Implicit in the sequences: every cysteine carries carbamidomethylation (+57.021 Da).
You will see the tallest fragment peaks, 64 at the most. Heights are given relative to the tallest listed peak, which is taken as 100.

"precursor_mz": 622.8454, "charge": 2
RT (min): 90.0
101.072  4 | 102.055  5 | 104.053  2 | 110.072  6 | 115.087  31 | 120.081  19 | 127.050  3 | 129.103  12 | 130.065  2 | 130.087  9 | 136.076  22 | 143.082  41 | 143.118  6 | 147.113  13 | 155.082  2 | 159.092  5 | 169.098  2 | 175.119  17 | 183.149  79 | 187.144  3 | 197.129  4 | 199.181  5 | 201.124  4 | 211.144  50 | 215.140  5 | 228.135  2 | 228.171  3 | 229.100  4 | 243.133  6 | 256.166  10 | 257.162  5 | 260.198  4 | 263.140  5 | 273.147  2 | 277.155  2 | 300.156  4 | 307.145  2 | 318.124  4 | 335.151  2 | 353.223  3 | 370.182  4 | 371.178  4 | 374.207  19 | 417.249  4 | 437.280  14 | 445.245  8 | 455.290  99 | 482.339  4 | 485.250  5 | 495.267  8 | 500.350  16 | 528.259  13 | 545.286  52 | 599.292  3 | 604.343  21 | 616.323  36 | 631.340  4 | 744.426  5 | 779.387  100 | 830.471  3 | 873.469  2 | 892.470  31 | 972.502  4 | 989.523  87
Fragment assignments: 175.119: y1 +R | 335.151: y2 +C | 545.286: y4 +PL | 616.323: y5 +A | 779.387: y6 +Y | 892.470: y7 +L | 989.523: y8 +P | 495.267: y8^2 | 143.082: b1 +[Carbamyl]-V | 256.166: b2 +I | 353.223: b3 +P | 318.124: y2-17 | 528.259: y4-17 | 599.292: y5-17 | 300.156: y5-17^2 | 972.502: y8-17 | 115.087: a1 | 228.171: a2 | 169.098: int. AP | 183.149: int. IP-28 | 211.144: int. IP | 277.155: int. LY | 371.178: int. PLC | 374.207: int. PLY | 445.245: int. PLYA | 136.076: imm. Y
Suggested sequence: [Carbamyl]-VIPLYAPLCR
Certainty: 99%
Monoisotopic mass: 1243.6747 Da; Bonds covered: 8 of 9; Measured neutral mass: 1243.676 Da

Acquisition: The sample analysed here came from Homo sapiens. The protease here was trypsin. Frag. method: HCD.